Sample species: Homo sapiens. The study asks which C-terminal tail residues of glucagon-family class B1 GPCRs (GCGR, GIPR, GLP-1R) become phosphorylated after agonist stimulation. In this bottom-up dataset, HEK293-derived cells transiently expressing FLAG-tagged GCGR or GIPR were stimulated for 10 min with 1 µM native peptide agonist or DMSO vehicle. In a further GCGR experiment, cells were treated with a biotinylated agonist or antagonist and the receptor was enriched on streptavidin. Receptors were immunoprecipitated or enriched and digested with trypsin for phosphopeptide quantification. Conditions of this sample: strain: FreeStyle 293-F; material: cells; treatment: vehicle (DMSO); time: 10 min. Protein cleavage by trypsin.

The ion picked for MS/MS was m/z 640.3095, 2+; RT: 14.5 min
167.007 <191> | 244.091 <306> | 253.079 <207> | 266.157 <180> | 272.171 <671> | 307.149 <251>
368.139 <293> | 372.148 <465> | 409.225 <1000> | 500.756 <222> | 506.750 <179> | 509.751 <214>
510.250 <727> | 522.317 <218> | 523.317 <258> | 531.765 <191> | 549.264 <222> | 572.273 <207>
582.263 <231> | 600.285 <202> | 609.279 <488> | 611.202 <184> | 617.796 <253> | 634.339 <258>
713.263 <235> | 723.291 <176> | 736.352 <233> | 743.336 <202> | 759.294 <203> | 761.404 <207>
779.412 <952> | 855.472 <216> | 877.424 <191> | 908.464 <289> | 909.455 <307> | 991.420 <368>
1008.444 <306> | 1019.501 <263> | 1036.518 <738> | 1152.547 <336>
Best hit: [Carbamidomethyl]-ADQEEQIHPR
Reliability: 70%
Not ruled out: another sequence or form [30%]
Fragment matches: {"b2": 244.091, "y2": 272.171, "b3": 372.148, "y3": 409.225, "y8-18^2": 509.751, "y8-17^2": 510.250, "y4": 522.317, "y6-18": 761.404, "y6": 779.412, "y7": 908.464, "b8-17": 991.420, "b8": 1008.444, "y8-17": 1019.501, "y8": 1036.518}